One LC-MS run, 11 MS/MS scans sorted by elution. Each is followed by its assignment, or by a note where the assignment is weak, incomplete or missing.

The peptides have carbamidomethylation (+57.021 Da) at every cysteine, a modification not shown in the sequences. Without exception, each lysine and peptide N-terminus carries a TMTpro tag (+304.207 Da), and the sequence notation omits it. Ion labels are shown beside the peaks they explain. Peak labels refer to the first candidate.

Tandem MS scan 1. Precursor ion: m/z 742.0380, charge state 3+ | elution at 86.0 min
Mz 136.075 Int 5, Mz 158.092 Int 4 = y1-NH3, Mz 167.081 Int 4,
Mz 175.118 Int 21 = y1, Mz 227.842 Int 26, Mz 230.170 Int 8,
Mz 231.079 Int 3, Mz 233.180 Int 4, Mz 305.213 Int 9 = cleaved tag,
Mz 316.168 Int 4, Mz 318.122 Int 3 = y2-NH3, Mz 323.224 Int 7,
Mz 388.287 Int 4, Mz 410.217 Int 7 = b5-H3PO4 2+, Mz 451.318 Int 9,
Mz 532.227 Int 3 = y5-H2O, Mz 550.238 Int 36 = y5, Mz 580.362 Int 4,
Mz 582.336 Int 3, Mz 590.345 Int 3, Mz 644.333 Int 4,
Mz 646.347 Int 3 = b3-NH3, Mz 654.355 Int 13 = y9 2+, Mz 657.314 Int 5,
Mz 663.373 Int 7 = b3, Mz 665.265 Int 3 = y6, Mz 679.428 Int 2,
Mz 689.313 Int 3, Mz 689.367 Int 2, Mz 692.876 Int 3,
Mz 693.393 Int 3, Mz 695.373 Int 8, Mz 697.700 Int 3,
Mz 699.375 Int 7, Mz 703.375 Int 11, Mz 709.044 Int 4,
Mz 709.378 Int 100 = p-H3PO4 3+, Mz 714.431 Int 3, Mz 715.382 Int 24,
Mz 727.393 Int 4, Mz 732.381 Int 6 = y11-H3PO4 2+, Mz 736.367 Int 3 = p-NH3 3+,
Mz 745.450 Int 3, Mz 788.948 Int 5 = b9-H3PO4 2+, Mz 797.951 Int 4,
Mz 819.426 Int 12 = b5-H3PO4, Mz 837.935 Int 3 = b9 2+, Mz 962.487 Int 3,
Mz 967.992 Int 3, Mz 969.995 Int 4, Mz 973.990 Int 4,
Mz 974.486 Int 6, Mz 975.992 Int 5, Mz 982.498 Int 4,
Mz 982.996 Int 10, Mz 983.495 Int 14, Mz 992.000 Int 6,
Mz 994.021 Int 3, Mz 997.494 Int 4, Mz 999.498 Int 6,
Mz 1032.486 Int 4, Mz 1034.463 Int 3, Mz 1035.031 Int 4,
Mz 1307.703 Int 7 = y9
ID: SRDSS(+79.97)PLKDSGACR
Estimated confidence: 85%
Could also be: none of these (15%)
Calculated monoisotopic mass: 2223.0964 Da
Bonds covered: 5 of 13

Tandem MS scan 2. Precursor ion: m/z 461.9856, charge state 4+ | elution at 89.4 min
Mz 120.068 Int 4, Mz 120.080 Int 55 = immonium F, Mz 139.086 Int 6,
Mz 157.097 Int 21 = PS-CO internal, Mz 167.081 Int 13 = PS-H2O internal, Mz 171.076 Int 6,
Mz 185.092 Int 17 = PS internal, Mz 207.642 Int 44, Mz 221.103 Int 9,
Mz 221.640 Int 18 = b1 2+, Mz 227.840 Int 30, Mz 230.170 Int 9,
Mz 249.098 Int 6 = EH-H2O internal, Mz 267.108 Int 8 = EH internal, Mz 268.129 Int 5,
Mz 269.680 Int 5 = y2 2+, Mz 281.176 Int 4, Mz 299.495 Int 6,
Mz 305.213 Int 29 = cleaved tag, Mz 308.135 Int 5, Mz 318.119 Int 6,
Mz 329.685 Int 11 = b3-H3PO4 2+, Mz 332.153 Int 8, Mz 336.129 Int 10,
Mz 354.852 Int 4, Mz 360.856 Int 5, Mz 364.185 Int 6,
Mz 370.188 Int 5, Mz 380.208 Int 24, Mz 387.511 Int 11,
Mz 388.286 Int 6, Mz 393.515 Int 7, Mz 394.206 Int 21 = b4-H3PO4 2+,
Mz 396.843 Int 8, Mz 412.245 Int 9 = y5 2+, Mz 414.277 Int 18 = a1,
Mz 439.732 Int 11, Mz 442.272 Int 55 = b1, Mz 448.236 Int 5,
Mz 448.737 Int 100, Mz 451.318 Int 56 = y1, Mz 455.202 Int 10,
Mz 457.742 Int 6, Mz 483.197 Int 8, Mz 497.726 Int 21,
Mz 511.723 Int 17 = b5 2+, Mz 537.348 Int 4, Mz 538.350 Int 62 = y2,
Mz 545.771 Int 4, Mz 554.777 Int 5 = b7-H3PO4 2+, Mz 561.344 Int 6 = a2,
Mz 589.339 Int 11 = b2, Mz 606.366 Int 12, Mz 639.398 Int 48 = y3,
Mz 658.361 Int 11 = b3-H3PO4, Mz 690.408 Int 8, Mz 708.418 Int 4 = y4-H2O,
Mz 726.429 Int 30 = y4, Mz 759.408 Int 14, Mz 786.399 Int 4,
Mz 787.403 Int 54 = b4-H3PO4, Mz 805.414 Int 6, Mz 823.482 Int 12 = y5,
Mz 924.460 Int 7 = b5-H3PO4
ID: HFS(+79.97)EHPSTSK
Estimated confidence: 99%
Could also be: none close
Calculated monoisotopic mass: 1843.9115 Da
Bonds covered: 7 of 9

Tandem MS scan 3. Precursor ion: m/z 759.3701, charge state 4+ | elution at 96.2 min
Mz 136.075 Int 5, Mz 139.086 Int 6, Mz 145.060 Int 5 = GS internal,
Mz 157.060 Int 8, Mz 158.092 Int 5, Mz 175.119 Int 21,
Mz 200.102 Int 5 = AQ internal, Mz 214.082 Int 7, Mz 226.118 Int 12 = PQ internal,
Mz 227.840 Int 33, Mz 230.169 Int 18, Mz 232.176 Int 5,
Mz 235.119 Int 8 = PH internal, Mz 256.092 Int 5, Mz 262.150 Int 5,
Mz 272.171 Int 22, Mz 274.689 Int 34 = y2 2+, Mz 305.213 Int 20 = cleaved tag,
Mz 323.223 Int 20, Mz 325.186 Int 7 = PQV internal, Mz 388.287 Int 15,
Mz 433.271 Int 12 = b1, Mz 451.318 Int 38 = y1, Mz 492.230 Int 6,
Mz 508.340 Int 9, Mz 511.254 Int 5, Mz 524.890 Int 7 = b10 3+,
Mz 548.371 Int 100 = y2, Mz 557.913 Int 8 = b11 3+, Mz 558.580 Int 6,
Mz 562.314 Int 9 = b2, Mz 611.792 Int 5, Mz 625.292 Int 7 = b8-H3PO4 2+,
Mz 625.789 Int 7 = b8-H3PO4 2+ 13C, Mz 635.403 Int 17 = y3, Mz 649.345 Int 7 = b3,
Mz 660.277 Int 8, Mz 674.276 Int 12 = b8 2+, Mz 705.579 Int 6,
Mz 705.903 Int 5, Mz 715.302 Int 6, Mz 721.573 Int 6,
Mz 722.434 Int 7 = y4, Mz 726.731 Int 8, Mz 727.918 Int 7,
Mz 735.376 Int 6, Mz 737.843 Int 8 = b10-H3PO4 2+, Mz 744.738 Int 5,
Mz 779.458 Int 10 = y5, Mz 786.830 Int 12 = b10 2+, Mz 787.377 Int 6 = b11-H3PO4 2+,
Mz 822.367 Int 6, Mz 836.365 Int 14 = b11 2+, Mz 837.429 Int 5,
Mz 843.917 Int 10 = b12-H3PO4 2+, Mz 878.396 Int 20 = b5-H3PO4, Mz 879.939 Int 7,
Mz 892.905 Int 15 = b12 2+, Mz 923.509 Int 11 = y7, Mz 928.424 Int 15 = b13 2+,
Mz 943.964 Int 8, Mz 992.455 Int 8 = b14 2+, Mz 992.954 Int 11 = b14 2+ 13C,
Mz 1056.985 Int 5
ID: QESCS(+79.97)PHHPQVLAQQGSGSSPK
Estimated confidence: 98%
Could also be: none close
Calculated monoisotopic mass: 3033.4625 Da
Bonds covered: 15 of 21

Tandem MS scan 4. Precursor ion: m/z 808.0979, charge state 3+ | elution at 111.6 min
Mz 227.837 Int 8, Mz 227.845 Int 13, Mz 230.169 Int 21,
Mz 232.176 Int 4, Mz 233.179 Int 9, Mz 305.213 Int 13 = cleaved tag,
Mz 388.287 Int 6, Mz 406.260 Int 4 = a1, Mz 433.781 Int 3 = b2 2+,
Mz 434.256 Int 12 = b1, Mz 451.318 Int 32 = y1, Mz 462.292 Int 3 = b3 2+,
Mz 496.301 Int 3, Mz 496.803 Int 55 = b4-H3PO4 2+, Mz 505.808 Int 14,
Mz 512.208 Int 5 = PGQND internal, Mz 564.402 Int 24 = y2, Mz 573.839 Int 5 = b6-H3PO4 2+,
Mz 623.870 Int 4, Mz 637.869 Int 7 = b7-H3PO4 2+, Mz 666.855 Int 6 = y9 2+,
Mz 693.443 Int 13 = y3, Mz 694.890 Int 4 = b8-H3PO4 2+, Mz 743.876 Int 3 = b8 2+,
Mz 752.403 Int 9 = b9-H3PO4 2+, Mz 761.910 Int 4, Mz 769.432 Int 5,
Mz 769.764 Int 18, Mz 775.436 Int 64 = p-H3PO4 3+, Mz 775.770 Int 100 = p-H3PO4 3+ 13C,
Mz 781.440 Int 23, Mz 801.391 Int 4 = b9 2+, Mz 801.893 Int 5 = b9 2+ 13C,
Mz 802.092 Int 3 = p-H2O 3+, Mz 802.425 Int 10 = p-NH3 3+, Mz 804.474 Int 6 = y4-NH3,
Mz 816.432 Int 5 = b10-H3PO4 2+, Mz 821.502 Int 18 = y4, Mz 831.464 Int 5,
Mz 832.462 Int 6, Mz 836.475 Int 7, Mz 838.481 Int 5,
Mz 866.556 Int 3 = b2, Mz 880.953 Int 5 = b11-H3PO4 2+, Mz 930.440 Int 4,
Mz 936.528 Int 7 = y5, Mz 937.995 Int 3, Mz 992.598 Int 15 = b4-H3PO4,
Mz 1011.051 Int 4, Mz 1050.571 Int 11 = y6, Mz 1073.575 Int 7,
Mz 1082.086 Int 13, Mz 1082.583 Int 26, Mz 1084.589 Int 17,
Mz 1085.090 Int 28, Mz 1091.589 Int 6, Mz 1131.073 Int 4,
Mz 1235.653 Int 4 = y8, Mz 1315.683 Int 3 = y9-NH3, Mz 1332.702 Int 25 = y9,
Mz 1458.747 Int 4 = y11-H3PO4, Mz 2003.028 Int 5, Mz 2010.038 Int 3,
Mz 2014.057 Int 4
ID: EKGS(+79.97)PGQNDQELK
Estimated confidence: 99%
Could also be: none close
Calculated monoisotopic mass: 2421.2723 Da
Bonds covered: 11 of 12

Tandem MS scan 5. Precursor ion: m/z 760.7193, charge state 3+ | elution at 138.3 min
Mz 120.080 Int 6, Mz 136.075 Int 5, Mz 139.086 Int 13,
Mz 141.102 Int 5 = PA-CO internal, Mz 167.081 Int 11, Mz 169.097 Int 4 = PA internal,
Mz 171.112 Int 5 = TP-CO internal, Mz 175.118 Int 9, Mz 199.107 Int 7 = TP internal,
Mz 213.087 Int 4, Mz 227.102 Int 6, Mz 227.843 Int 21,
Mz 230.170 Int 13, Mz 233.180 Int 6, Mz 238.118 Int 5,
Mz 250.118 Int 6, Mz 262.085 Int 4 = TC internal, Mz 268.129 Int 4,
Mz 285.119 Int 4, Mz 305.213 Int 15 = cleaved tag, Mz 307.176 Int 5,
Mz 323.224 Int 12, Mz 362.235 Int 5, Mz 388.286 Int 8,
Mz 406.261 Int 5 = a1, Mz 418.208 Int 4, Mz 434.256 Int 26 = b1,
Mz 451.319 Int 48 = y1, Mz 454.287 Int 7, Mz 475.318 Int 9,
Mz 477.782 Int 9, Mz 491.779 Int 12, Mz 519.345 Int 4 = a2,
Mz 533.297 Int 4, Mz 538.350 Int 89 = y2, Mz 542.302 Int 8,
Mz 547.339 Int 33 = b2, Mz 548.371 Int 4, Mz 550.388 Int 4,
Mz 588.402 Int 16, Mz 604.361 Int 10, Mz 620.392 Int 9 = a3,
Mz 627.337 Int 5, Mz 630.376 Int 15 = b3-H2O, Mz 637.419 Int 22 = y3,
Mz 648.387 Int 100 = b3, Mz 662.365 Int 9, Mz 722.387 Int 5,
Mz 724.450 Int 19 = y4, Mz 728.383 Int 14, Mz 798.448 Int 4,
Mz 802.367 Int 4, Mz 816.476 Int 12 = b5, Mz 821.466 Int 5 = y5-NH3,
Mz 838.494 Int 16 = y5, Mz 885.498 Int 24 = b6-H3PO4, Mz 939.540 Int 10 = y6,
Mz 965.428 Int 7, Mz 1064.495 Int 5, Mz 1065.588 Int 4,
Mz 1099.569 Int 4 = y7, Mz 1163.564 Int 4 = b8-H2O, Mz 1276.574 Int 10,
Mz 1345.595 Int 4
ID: ELTPAS(+79.97)PTCTNSVSK
Estimated confidence: 99%
Could also be: none close
Calculated monoisotopic mass: 2279.1366 Da
Bonds covered: 11 of 14

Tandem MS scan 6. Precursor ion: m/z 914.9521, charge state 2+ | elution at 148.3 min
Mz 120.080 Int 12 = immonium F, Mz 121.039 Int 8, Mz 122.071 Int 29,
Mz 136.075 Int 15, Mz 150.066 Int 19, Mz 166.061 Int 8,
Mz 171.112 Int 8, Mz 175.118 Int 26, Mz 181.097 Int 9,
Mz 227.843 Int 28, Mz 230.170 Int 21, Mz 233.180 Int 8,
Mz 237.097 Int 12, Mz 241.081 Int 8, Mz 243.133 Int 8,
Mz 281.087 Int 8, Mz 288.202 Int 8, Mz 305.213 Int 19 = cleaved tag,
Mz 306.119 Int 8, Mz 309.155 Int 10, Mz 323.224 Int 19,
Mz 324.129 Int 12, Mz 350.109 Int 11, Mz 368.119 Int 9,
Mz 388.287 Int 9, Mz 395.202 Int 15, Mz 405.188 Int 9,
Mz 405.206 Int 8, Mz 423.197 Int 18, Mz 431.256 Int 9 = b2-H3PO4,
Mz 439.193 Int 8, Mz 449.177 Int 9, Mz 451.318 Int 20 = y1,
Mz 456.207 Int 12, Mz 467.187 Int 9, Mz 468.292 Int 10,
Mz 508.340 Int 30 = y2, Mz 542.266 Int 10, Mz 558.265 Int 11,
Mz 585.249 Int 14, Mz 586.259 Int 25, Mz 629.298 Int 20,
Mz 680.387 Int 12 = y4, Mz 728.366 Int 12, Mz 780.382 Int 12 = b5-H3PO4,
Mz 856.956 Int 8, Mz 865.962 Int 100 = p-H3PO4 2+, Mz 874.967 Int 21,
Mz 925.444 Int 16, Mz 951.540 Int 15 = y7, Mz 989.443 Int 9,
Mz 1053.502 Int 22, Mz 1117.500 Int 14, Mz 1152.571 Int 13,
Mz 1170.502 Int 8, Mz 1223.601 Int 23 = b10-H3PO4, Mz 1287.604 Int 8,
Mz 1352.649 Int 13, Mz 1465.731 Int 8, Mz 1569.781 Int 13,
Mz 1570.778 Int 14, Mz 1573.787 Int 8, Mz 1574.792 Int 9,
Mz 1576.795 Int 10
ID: GS(+79.97)FSDTGLGDGK
Estimated confidence: 70%
Could also be: GSFS(+79.97)DTGLGDGK (20%)
Same sequence; the site is what is uncertain.

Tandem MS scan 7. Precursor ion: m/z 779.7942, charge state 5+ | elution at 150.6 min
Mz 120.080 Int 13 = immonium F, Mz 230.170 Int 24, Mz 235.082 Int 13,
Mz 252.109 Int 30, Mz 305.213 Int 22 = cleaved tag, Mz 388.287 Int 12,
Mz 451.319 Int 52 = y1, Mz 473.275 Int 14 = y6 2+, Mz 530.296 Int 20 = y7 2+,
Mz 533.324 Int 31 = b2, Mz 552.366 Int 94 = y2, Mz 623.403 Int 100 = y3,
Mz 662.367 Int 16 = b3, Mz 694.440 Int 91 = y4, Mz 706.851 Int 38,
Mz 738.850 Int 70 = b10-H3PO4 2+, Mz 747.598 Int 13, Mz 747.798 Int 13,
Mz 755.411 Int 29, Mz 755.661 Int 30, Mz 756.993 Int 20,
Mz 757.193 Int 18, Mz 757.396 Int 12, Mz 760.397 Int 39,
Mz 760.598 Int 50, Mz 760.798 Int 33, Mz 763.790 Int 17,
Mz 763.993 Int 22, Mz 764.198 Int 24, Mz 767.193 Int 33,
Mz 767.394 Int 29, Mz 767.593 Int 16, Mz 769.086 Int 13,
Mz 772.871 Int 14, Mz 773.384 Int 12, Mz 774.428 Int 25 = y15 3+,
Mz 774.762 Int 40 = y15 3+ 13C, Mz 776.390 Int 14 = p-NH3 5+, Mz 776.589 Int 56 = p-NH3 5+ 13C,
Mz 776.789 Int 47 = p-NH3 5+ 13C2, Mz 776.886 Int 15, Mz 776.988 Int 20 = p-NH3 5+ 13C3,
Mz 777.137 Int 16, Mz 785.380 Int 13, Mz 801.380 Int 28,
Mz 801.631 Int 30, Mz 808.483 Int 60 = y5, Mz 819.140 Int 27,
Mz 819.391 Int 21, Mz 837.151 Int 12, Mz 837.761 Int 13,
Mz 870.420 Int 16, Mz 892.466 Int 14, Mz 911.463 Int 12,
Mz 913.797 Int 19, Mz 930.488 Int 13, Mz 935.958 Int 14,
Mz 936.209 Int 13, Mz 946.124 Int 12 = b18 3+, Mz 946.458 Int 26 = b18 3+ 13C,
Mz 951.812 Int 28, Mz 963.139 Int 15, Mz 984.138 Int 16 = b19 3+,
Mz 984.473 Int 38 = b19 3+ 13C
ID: LDESM(+15.99)ERPES(+79.97)PKEFLDLDNHNAATK
Estimated confidence: 45%
Could also be: LDES(+79.97)M(+15.99)ERPESPKEFLDLDNHNAATK (45%)
Same sequence; the site is what is uncertain.

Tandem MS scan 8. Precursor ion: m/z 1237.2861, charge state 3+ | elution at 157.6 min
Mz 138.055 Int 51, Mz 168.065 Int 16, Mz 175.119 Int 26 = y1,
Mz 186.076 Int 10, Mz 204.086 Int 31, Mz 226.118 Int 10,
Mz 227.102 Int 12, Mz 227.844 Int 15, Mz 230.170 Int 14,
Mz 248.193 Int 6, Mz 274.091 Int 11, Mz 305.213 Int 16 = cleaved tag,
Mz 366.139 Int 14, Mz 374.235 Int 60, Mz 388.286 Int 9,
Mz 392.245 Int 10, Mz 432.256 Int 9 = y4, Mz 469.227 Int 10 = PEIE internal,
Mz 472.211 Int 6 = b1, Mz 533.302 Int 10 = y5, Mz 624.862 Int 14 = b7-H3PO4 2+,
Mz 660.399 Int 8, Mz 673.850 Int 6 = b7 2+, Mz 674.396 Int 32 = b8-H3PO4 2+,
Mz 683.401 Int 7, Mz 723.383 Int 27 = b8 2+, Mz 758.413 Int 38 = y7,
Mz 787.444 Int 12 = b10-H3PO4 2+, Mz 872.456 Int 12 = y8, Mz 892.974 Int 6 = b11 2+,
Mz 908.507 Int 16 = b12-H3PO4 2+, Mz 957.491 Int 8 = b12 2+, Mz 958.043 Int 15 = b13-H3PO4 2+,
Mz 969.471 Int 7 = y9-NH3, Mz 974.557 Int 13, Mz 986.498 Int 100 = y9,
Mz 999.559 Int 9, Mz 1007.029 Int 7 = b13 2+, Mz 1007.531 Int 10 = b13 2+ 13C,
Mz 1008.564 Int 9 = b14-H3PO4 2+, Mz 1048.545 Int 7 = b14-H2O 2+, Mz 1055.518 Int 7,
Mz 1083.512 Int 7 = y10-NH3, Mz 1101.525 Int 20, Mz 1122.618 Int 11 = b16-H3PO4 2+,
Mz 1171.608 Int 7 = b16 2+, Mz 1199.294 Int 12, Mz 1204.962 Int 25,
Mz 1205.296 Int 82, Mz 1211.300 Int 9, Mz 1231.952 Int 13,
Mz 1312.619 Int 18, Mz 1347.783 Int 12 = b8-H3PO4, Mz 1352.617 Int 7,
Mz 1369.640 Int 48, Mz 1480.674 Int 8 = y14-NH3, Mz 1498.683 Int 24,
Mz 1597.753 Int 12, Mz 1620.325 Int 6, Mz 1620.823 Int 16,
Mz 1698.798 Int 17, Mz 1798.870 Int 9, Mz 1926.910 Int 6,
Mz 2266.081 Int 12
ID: S(+79.97)PGSNSKVPEIEVTVEGPNNNNPQTSAVR
Estimated confidence: 80%
Could also be: SPGS(+79.97)NSKVPEIEVTVEGPNNNNPQTSAVR (5%); none of these (15%)
Same sequence; the site is what is uncertain.

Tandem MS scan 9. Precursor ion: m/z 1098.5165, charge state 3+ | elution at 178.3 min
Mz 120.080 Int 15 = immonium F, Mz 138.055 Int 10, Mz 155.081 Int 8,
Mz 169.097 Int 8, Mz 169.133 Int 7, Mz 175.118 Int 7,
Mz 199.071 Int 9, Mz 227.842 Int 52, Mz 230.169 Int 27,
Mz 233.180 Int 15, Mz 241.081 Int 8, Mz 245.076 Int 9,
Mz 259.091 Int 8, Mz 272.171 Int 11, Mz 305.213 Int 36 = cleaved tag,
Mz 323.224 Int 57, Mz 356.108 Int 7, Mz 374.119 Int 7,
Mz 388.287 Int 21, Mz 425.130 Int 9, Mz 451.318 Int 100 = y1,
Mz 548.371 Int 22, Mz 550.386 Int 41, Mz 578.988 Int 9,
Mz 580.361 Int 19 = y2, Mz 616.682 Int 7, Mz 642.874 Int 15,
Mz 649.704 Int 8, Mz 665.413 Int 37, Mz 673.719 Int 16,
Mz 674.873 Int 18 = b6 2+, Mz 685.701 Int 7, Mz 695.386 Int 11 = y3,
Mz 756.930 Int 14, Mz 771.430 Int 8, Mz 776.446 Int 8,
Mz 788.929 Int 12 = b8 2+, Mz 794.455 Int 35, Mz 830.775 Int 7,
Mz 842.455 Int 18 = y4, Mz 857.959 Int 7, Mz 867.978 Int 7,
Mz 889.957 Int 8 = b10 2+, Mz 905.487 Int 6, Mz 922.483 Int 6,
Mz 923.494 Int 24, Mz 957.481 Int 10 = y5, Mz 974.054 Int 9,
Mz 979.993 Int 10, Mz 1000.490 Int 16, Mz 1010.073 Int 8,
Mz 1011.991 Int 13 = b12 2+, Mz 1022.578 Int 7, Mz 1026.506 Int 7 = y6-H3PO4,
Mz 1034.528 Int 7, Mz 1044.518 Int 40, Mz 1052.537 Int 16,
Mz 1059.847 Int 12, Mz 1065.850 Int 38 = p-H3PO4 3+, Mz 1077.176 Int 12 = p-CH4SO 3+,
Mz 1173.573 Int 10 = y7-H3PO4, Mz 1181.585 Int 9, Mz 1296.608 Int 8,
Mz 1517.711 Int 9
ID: TKFTM(+15.99)DLDSDEDFS(+79.97)DFDEK
Estimated confidence: 98%
Could also be: none close
Calculated monoisotopic mass: 3292.5192 Da
Bonds covered: 9 of 18

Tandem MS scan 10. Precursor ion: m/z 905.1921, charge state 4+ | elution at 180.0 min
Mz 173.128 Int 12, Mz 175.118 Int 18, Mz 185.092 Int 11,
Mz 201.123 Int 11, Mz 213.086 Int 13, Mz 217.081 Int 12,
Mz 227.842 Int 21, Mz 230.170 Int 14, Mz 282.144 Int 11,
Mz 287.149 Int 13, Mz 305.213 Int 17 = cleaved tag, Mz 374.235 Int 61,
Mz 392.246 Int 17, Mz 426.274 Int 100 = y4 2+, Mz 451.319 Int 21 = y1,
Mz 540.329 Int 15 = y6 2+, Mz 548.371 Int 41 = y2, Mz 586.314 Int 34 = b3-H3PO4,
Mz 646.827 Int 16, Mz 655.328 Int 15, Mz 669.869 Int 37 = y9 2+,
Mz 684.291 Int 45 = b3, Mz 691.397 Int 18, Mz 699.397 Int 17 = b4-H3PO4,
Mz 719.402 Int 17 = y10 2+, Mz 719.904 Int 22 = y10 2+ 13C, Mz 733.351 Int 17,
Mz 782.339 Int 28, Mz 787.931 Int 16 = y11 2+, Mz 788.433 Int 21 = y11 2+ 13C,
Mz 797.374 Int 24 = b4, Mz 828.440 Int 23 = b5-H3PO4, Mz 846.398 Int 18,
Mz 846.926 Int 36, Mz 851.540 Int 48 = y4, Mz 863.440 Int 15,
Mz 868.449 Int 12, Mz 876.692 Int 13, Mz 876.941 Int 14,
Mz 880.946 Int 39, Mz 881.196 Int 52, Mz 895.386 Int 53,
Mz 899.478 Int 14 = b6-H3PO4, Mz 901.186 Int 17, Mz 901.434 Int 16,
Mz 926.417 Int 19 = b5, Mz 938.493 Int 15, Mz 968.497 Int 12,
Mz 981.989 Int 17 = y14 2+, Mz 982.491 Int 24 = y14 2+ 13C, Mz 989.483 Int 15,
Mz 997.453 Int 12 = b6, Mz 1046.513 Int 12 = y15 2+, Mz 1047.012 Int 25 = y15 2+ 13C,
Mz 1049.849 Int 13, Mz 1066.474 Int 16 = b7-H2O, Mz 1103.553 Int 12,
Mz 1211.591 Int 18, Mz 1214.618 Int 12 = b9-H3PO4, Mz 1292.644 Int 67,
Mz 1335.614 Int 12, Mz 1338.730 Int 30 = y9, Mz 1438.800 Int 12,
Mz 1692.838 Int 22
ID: S(+79.97)PDLEASLDTLENNCHVGSDIDFRPK
Estimated confidence: 99%
Could also be: none close
Calculated monoisotopic mass: 3616.7366 Da
Bonds covered: 13 of 25

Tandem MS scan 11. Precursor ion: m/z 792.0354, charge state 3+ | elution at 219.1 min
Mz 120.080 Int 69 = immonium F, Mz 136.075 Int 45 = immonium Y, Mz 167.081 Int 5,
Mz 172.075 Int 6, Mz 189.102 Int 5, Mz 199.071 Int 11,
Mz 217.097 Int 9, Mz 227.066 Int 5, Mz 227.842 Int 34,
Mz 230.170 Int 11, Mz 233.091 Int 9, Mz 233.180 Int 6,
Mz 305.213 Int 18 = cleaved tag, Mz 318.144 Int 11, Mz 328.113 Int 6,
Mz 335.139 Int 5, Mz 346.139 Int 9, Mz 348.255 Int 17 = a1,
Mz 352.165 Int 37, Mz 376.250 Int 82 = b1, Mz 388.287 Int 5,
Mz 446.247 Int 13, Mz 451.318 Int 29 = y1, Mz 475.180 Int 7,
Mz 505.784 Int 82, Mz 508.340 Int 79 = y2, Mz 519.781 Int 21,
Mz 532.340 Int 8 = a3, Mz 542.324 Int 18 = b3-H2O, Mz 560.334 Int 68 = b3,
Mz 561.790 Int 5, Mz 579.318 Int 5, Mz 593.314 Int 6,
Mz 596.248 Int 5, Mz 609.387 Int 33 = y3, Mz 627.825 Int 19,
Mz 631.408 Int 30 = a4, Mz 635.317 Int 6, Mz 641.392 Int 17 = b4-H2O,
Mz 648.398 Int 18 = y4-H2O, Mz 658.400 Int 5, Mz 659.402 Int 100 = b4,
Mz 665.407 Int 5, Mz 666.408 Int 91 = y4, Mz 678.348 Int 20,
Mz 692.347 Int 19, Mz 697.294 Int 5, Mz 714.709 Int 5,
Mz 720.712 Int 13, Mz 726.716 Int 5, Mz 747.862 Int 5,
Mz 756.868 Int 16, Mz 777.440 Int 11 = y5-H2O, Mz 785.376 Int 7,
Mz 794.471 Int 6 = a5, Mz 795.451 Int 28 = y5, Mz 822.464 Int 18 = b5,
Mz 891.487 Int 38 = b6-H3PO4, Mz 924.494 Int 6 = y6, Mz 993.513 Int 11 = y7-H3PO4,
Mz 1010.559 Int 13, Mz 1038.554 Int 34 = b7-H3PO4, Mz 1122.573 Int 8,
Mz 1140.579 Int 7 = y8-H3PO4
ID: APSVYS(+79.97)FFS(+79.97)EEGTGK
Estimated confidence: 99%
Could also be: none close
Calculated monoisotopic mass: 2373.0828 Da
Bonds covered: 10 of 14

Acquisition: The analysed material came from Homo sapiens. Experimental condition: method: TMTpro 18-plex, Orbitrap HCD MS2. Proteins were cut into peptides with trypsin. Ion dissociation was performed by HCD.